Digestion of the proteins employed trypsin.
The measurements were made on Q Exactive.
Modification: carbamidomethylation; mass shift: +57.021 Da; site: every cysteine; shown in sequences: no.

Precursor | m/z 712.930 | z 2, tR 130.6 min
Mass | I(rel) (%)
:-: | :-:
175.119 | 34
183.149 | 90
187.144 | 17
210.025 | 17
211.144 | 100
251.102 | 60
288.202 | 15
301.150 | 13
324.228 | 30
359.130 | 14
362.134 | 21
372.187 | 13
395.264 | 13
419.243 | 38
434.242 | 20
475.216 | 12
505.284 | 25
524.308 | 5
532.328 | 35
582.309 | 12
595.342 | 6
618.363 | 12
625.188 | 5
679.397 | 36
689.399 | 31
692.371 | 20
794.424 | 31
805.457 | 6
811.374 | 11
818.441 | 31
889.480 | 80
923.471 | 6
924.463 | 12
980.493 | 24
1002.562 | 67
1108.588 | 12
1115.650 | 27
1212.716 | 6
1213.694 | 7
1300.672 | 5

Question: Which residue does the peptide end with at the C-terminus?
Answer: Lysine, symbol K.

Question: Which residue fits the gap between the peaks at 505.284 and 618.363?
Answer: Taking the difference yields 113.079, in agreement with leucine or isoleucine (L/I), residue mass 113.084.

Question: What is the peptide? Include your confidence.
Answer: LVPLIAEALAMGVK - high

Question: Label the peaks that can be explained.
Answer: y4 = 434.242, y5 = 505.284, y6 = 618.363, y7 = 689.399, y8 = 818.441, y9 = 889.480, y10 = 1002.562, y11 = 1115.650, y12 = 1212.716, internal PLI = 324.228, internal PLIA = 395.264, internal PLIAE = 524.308, internal PLIAEA = 595.342

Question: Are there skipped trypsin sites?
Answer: No missed sites.

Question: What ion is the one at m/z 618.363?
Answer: The signal at m/z 618.363 corresponds to y6, namely the last 6 residues (LAMGVK), charge 1+.

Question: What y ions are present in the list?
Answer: y4, y5, y6, y7, y8, y9, y10, y11 and y12.